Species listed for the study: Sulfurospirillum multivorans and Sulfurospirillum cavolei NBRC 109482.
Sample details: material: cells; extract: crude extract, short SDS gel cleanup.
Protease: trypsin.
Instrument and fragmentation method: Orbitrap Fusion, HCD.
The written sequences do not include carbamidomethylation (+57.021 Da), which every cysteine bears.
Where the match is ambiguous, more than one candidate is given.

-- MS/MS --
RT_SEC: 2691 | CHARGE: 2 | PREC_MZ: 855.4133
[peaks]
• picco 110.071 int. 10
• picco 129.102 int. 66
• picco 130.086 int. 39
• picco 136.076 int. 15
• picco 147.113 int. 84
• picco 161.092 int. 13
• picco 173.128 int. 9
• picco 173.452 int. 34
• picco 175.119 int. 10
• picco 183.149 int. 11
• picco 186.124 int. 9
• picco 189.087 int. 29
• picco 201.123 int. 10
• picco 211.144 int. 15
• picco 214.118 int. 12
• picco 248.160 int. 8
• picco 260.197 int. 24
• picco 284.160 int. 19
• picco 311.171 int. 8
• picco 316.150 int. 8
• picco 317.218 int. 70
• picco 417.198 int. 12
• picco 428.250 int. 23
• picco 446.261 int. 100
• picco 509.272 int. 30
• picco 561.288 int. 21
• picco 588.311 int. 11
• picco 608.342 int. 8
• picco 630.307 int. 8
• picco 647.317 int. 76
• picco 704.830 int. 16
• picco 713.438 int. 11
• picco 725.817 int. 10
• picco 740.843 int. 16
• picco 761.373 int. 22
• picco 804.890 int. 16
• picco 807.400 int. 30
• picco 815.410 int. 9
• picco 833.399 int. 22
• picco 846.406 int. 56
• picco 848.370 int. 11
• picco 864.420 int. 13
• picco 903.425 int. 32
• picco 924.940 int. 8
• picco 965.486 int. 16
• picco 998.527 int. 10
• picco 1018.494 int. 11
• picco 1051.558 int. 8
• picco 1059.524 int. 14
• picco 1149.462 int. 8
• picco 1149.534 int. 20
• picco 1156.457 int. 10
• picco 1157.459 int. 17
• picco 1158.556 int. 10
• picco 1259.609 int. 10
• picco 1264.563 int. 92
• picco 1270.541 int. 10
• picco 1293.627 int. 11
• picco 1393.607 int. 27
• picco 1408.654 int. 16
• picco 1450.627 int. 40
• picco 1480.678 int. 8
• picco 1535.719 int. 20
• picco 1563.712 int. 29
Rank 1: TSIDSFRGPGMDEGLK 99%
Modified residues: none
Mass error: +1.8 ppm
Bond coverage: 13 of 15
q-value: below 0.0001
From protein: 2-dehydro-3-deoxyphosphooctonate aldolase (kdsA, A0AA86E3C9)
Protein positions: 46-61
Measured neutral mass: 1708.812 Da
Fragment annotation: y(1) 147.113; y(2) 260.197; y(3) 317.218; y(4) 446.261; y(5) 561.288; y(8) 846.406; y(9) 903.425; y(10) 1059.524; y(12) 1293.627; y(12)^2+ 647.317; y(13) 1408.654; y(13)^2+ 704.830; y(14)^2+ 761.373; y(15)^2+ 804.890; b(2) 189.087; b(4) 417.198; b(7) 807.400; b(8) 864.420; b(10) 1018.494; b(11) 1149.534; b(12) 1264.563; b(13) 1393.607; b(14) 1450.627; b(14)^2+ 725.817; b(15) 1563.712; y(1)-H2O 129.102; y(1)-NH3 130.086; y(4)-H2O 428.250; b(3)-H2O 284.160; a(2) 161.092; a(15) 1535.719; int(SI-CO) 173.128; int(SI) 201.123; int(SID) 316.150